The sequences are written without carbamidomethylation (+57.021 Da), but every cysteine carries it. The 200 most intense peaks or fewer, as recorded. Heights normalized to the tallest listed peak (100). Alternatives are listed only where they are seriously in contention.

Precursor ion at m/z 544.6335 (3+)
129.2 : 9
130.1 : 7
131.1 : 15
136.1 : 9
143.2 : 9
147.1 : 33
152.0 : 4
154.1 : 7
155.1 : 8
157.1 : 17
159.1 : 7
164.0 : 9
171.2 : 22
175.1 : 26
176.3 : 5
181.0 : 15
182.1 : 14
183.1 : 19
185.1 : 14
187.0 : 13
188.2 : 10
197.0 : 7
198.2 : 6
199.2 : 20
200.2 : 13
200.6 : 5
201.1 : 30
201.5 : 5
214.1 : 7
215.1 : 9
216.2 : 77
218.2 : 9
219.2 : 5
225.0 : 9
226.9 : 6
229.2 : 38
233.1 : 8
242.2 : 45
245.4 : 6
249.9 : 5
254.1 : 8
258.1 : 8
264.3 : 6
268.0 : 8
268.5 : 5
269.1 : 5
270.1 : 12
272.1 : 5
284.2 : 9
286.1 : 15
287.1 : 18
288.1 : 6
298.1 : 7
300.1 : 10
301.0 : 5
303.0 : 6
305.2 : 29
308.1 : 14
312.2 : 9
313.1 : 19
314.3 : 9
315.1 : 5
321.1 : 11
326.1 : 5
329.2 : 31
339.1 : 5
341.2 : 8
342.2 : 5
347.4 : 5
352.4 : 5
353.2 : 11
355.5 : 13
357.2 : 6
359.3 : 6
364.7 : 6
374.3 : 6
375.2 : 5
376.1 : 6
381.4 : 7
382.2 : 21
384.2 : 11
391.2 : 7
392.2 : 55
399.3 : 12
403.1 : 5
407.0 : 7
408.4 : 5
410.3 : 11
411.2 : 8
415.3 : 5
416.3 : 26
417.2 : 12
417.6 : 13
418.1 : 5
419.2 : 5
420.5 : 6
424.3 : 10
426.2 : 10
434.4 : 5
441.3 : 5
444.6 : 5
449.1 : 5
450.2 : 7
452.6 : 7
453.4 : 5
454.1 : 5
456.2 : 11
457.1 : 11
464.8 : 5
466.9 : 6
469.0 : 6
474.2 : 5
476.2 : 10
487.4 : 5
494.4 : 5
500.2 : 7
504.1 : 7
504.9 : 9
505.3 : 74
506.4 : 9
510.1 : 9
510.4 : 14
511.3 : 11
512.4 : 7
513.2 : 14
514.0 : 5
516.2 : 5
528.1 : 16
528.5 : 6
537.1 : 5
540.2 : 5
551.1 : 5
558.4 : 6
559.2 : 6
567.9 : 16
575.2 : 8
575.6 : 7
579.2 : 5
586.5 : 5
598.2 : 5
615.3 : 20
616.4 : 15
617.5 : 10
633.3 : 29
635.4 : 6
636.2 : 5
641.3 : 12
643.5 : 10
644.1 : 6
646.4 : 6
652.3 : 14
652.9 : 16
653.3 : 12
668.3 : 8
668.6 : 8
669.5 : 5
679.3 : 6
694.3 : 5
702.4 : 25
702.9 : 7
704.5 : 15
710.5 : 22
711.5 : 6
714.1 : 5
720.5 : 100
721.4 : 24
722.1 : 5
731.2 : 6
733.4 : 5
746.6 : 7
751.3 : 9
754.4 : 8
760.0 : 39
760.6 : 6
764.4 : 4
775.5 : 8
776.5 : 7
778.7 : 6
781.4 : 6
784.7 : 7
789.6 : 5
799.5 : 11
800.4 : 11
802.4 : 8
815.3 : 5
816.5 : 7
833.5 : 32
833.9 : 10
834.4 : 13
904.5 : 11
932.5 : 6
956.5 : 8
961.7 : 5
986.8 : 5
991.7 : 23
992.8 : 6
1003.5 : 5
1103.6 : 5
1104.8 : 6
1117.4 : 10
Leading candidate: SQLQALSALSQLSSAK
Estimated confidence: 0.99
Mods: none
Mass error: -6.3 ppm
Explained intensity: 27%
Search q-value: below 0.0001
Neutral mass: 1630.879 Da
Stretches of unproven order: S1-Q2, A5-L6
Annotated peaks: y1 (147.1) | y2 (218.2) | y3 (305.2) | y4 (392.2) | y5 (505.3) | y6 (633.3) | y7 (720.5) | y8 (833.5) | y9 (904.5) | b2 (216.2) | b3 (329.2) | b4^2 (229.2) | b6 (641.3) | y2-NH3 (201.1) | y3-H2O (287.1) | y5 iso1 (506.4) | y7 iso1 (721.4)

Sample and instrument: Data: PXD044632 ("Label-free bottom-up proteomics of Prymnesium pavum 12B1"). The analysed material came from Prymnesium parvum. Sample conditions: strain: 12B1; material: lyophilized cell pellet; extract: tryptic peptides (urea/SDS lysate). Digest: trypsin. Measured on Orbitrap Fusion (HCD). Fragment tolerance: 0.5 m/z.